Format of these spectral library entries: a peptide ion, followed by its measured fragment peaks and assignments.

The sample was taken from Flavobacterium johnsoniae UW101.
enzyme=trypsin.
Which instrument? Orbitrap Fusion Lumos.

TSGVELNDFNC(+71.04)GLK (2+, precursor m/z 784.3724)
132.04 → 16
132.28 → 18
133.72 → 17
136.08 → 17
137.00 → 16
138.13 → 16
144.02 → 16
147.11 → 21 y1
148.76 → 16
161.09 → 27 a2
161.47 → 16
163.93 → 17
179.03 → 20
186.01 → 20
189.09 → 20 b2
204.38 → 21
206.33 → 19
223.15 → 22
228.10 → 100 b3-H2O
230.88 → 21
246.11 → 56 b3
270.11 → 25
270.70 → 22
277.68 → 20
317.18 → 49
317.22 → 26 y3
491.27 → 39 y4
557.98 → 22
605.30 → 37 y5
752.37 → 29 y6
758.22 → 21
867.40 → 43 y7
916.78 → 20
928.53 → 21
929.98 → 25
937.69 → 23
981.44 → 76 y8
1094.53 → 78 y9
1096.67 → 25
1223.57 → 49 y10
Confidence: 90%

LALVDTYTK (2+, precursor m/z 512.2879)
110.07 → 4
120.08 → 5
129.10 → 9 y1-H2O
130.09 → 9 y1-NH3
136.07 → 8 immonium Y
141.02 → 4
147.11 → 8 y1
157.13 → 100 a2
175.12 → 4
177.10 → 4
185.13 → 74 b2
185.16 → 27 LV-CO internal
195.82 → 4
209.17 → 3
213.16 → 8 LV internal
230.15 → 4 y2-H2O
237.07 → 4
248.16 → 23 y2
253.19 → 7
265.12 → 5 TY internal
272.12 → 4
286.76 → 4
298.21 → 13 b3
316.15 → 7 VDT internal
328.19 → 5 LVD internal
366.72 → 4
411.22 → 26 y3
429.23 → 6 LVDT internal
473.76 → 5
481.19 → 8 DTYT internal
546.25 → 4
574.29 → 6
609.28 → 6 y5-H2O
627.30 → 73 y5
726.36 → 67 y6
726.56 → 4
793.89 → 5
821.44 → 9 y7-H2O
839.45 → 82 y7
910.49 → 53 y8
Confidence: 99%